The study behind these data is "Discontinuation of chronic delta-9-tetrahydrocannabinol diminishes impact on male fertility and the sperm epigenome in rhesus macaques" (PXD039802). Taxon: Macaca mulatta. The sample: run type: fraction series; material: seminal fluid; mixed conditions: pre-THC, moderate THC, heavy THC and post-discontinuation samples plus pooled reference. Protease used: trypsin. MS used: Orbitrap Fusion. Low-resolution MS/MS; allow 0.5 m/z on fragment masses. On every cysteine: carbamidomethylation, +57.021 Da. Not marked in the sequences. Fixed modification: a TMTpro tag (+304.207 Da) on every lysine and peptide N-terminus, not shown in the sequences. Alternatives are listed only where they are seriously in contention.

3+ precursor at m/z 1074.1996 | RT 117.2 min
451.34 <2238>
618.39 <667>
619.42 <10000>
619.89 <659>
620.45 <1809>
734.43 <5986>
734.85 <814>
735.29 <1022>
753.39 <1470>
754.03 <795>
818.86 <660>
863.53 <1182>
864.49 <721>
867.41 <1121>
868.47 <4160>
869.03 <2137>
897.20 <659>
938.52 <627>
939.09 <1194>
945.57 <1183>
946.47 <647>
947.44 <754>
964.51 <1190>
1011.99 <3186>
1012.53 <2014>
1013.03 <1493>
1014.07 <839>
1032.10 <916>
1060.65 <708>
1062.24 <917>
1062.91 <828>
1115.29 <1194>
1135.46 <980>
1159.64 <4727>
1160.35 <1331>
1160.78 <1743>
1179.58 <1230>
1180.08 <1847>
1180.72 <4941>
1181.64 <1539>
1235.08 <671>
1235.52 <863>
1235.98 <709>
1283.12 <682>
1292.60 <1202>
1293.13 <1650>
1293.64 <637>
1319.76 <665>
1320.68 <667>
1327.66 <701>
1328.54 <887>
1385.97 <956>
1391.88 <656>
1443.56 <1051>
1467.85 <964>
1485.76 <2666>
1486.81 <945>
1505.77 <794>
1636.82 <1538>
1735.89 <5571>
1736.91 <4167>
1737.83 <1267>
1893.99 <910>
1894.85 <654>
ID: LLNNWDVCADMVGTFTDTEDPAK
ID confidence: 99%
Not ruled out: nothing close
Modified residues: only the fixed ones; Molecular formula: C128[13C]14H220N30[15N]4O46S2; Theoretical neutral mass: 3219.5713 Da; Error: +1.7 ppm; Observed mass: 3219.577 Da; Residues whose order the peaks leave open: L1-W5, A9-D10, T16-D17, P21-A22
Identified fragments: y1 (451.34) | y3 (619.42) | y4 (734.43) | y5 (863.53) | y6 (964.51) | y8 (1180.72) | y9 (1327.66) | y11 (1485.76) | b5 (945.57) | b6 (1060.65) | b7 (1159.64) | b8 (1319.76) | b10 (1505.77) | b11 (1636.82) | b11(2+) (818.86) | b12 (1735.89) | b12(2+) (868.47) | b13(2+) (897.20) | b14 (1893.99) | b18(2+) (1179.58) | b22(2+) (1385.97) | b14-H2O(2+) (938.52) | b15-H2O(2+) (1011.99) | b19-H2O(2+) (1235.08) | b20-H2O(2+) (1292.60) | y11-NH3(2+) or y11-H2O(2+) (734.85) | y5 M+1 (864.49) | y8 M+1 (1181.64) | b8 M+1 (1320.68) | y11 M+1 (1486.81) | b12 M+1 (1736.91) | b14 M+1 (1894.85)